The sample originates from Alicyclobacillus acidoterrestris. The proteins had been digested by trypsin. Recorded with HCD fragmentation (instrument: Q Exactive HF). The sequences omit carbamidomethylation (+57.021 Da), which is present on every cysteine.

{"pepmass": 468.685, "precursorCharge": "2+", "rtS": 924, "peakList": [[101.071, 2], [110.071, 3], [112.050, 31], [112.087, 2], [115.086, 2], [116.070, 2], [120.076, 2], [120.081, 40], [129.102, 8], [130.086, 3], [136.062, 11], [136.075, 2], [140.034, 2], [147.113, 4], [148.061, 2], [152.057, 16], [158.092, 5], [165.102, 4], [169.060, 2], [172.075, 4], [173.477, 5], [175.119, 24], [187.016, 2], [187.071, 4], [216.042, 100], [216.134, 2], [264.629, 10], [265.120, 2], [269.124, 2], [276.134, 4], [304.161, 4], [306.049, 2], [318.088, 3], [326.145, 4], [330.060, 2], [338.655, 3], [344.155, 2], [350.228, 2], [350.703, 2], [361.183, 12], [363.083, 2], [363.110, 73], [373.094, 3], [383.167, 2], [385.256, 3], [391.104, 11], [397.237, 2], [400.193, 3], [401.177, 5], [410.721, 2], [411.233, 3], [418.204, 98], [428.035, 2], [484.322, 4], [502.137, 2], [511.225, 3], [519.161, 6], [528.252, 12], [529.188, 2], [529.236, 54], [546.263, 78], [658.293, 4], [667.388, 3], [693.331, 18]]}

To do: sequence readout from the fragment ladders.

Given a precursor m/z of 468.685 and a charge of 2+, the neutral mass equals 935.355 Da.

Here is the y series, read from the C-terminus and starting from water plus a proton (19.018):
y1 175.119: +156.101 = R
y2 304.161: +129.042 = E
y3 361.183: +57.022 = G
y4 418.204: +57.021 = G
y5 546.263: +128.059 = Q
y6 693.331: +147.068 = F
From the last y ion up to MH+: 243.03 = Y(+79.97)

Reading from the N-terminal end, the b series starts at a proton (1.007):
b? 391.104: +390.097 = a gap that this step does not resolve
b? 519.161: +128.057 = Q

Matched to Y(ph)FQGGER, 935.354 Da calc.

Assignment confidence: 0.99
Annotated peaks:
a1	216.042
y4	418.204
y5	546.263
a2	363.110
y5-NH3	529.236
imm(F)	120.081
y1	175.119
y6	693.331
y3	361.183
y5-H2O	528.252
b2	391.104
y5-H2O^2	264.629
b3	519.161
y1-NH3	158.092
y4-NH3	401.177
internal-FQ	276.134
internal-GE	187.071
y2	304.161
y4-H2O	400.193
y6-NH3^2	338.655
b2-H2O	373.094
imm(Q)	101.071
y5-NH3^2	265.120
y3-NH3	344.155
imm(R-NH3)	112.087
b3-NH3	502.137
imm(Y)	136.075
internal-GE-H2O	169.060